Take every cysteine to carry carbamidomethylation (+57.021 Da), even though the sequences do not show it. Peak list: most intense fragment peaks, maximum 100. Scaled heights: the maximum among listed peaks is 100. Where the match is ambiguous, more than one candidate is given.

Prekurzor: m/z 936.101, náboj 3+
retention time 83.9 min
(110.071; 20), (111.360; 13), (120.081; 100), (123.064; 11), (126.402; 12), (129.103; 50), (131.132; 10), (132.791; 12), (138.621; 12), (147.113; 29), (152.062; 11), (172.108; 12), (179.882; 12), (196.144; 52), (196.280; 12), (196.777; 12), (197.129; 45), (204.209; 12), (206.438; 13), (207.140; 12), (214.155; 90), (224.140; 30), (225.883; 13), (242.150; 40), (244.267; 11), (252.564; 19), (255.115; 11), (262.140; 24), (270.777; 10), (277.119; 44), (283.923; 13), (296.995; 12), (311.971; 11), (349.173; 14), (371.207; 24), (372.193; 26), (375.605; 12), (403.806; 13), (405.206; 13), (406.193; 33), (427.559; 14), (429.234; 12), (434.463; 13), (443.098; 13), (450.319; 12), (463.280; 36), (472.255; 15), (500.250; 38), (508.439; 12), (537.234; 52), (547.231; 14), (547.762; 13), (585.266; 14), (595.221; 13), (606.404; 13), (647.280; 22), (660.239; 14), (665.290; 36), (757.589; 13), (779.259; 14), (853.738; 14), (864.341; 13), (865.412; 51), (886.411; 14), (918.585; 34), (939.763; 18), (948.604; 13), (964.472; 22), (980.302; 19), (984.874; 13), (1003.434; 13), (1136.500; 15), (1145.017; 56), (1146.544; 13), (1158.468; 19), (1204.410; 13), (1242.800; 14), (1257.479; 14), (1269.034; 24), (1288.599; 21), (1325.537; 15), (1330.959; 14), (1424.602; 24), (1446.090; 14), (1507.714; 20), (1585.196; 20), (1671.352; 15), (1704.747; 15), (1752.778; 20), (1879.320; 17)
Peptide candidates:
1. QIFEPGLGMEHCDTLNVSLQMGSN[Deamidated]K	0.90
Modifications: deamidation on N24
Elemental formula: C118H188N32O41S3
Calculated mass: 2805.2772 Da
Share of listed intensity explained: 41%
Protein match: Calponin-1 (CNN1, P51911)
Location: 227-251
Protein's organism: Homo sapiens
Precursor neutral mass: 2805.281 Da
Explained peaks: imm H at 110.071, imm F at 120.081, y1-18 at 129.103, y1 at 147.113, a2 at 214.155, b2-18 at 224.140, b2 at 242.150, y2 at 262.140, y3 at 349.173, b3-18 at 371.207, b3-17 at 372.193, y4 at 406.193, b4-18 at 500.250, y5 at 537.234, internal PGLGME at 585.266, y6-18 at 647.280, y6 at 665.290, y8 at 865.412, y9 at 964.472, y21-17(2+) at 1136.500, y21(2+) at 1145.017

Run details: The material is from Homo sapiens. Conditions of this sample: clinical group: histologically normal; time: adult; material: urinary bladder; extract: basic reversed-phase peptide fractionation; method: basic reversed-phase fractionation, LTQ Orbitrap Elite; fraction: 15. The digest was prepared with trypsin. Fragmentation type: HCD.